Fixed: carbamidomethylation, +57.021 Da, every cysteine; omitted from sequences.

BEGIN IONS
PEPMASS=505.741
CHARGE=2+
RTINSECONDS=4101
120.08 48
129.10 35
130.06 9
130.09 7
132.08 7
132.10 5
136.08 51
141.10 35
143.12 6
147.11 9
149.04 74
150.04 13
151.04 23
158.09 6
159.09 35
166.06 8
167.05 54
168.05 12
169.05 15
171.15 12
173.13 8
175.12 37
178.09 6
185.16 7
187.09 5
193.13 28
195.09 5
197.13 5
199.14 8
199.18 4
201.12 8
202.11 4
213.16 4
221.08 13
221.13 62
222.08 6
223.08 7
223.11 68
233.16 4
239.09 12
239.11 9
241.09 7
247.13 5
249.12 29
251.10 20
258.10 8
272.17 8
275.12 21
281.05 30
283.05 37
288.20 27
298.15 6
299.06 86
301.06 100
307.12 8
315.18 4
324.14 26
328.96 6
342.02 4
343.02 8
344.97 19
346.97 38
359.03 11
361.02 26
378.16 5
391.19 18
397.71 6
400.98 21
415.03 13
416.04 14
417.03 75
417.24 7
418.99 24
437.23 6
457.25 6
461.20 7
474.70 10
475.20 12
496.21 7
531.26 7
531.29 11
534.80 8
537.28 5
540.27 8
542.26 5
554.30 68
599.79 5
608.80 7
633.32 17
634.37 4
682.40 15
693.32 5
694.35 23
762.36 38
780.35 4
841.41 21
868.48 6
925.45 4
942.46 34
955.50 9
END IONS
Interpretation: TFESEELR
Certainty: high, 95%
Modified residues: none
Elemental formula: C43H67N11O17
Monoisotopic mass: 1009.4716 Da
Bonds covered: 5 of 7
Protein's organism: Mus musculus
Precursor neutral mass: 1009.467 Da
Residues whose order the peaks leave open: T1-F2, S4-E5
Annotated peaks:
m/z 120.08: imm. F
m/z 158.09: y1-NH3
m/z 175.12: y1
m/z 221.13: a2
m/z 249.12: b2
m/z 288.20: y2
m/z 378.16: b3
m/z 417.24: y3
m/z 633.32: y5
m/z 762.36: y6
Probable co-eluting peptide: SYVVLSWKPPGQR [z=3] - b2 251.10, y4 457.25, y5 554.30, y6 682.40, y7 868.48, y8 955.50

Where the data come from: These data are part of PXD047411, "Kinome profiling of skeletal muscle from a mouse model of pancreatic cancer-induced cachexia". The biological material was derived from Mus musculus. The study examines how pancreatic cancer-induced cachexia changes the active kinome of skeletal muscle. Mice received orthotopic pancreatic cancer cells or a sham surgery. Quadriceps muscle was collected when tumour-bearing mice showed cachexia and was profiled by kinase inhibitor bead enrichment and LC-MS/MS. Sample conditions: strain: C57BL/6J; material: quadriceps muscle; extract: multiplexed kinase inhibitor bead enrichment. The sample was digested using trypsin. The instrument in this experiment was Q Exactive HF; ions were fragmented by HCD.